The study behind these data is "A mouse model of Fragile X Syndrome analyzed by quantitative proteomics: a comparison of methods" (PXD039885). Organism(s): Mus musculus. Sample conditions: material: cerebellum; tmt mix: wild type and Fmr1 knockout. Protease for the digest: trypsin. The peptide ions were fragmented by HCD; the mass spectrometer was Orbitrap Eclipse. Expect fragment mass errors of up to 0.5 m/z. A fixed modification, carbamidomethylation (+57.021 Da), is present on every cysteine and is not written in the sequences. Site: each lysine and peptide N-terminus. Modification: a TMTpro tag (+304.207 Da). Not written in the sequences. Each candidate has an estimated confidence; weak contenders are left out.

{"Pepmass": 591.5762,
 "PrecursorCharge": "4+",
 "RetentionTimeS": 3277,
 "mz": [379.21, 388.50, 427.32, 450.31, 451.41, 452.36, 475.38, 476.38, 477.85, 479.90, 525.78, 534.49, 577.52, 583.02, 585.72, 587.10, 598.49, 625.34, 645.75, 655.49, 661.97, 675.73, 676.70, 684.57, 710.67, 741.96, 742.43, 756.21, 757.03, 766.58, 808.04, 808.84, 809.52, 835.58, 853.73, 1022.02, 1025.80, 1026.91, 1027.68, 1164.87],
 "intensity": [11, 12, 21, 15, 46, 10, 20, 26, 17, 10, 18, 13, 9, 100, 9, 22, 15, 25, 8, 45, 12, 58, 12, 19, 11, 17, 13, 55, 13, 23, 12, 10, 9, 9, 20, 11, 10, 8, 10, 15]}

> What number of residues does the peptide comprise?
Residues: 14.

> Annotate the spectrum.
y1: 451.41
y2: 598.49
y3: 655.49
y5: 853.73
y5^2: 427.32
b7: 1164.87
b7^2: 583.02
b9^2: 756.21
y5-H2O: 835.58
a2: 534.49
b3 or b8^2: 675.73
y1 M+1: 452.36

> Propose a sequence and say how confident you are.
RTIQFVDWCPTGFK
Match probability: 99%
Could also be: none in contention

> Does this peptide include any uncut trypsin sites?
1 altogether: after R1.

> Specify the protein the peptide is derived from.
Tubulin alpha-1A chain (Tuba1a, P68369), residues 339 to 352 (not unique: other genes encoding it, 4).